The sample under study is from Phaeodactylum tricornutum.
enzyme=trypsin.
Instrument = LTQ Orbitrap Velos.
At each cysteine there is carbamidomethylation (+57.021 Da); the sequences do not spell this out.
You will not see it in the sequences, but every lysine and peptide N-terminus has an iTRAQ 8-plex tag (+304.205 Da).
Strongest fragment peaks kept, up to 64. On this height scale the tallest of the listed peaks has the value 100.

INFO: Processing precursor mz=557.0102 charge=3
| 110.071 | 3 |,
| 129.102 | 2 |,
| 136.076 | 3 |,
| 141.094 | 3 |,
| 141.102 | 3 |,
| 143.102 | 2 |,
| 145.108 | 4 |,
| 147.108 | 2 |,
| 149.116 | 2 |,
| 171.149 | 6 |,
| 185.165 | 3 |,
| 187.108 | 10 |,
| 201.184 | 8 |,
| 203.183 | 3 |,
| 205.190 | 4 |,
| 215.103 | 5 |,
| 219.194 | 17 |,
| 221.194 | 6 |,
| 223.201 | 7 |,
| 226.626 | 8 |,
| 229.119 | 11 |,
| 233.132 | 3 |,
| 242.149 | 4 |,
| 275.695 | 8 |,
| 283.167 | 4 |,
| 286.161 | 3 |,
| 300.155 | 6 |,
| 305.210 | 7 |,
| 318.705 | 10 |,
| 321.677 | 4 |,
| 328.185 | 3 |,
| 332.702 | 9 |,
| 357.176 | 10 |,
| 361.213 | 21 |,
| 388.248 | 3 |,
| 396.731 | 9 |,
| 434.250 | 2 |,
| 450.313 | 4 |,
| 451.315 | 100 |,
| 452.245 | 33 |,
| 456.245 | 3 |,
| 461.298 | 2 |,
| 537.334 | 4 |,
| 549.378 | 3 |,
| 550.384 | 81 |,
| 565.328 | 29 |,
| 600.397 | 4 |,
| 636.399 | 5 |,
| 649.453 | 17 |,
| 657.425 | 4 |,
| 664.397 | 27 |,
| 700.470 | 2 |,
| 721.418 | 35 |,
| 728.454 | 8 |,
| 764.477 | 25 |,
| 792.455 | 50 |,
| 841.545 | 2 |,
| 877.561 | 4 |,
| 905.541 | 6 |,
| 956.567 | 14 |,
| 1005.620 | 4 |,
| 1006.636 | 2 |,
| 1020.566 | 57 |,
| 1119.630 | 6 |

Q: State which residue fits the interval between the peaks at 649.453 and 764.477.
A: The match is aspartate (D): gap 115.024, residue mass 115.027.

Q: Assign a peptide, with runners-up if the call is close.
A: M(+15.99)LVGALDVVK - 0.99

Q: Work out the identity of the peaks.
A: 451.315 y1 | 550.384 y2 | 275.695 y2^2+ | 649.453 y3 | 764.477 y4 | 877.561 y5 | 1005.620 y7 | 452.245 b1 | 565.328 b2 | 664.397 b3 | 721.418 b4 | 792.455 b5 | 905.541 b6 | 1020.566 b7 | 1119.630 b8 | 600.397 b3-64 | 657.425 b4-64 | 728.454 b5-64 | 841.545 b6-64 | 956.567 b7-64 | 537.334 a2 | 636.399 a3 | 187.108 int. DV-28 | 215.103 int. DV | 229.119 int. LD | 242.149 int. GAL | 300.155 int. ALD | 328.185 int. LDV | 357.176 int. GALD | 305.210 whole tag

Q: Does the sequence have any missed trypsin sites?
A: None were missed.

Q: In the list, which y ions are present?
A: y1, y2, y3, y4, y5 and y7.

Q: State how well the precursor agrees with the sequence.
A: Theoretical m/z 557.0108; mass error -1.1 ppm.